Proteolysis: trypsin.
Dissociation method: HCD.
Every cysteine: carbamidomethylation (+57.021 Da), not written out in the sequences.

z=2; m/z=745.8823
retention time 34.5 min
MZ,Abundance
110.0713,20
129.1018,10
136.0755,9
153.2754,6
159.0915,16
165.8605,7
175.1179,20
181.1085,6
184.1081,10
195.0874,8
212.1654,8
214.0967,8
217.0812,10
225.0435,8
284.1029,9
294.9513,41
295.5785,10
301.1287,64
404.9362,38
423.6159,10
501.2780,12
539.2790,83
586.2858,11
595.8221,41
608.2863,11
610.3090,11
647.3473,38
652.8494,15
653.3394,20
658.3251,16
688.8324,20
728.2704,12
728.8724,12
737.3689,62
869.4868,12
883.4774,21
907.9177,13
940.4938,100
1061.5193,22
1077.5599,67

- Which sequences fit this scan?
    WNIHGHVSNASIR, 0.99

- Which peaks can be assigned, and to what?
  110.07 [H immonium]; 159.09 [W immonium]; 175.12 [y1]; 195.09 [int. HG]; 284.10 [b2-NH3]; 301.13 [b2]; 539.28 [y10 2+]; 595.82 [y11 2+]; 608.29 [b5]; 647.35 [y6]; 652.85 [y12 2+]; 737.37 [prec-NH3 2+]; 883.48 [y8]; 940.49 [y9]; 1077.56 [y10]

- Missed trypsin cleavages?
  Missed sites: 0.

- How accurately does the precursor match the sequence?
  The expected m/z is 745.8842, making the error -2.5 ppm.

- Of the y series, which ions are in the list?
  y1, y6, y8, y9, y10, y11 and y12.

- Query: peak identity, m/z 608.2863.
  m/z 608.2863 is assigned as b5, that is, the first 5 residues (WNIHG), charge 1+.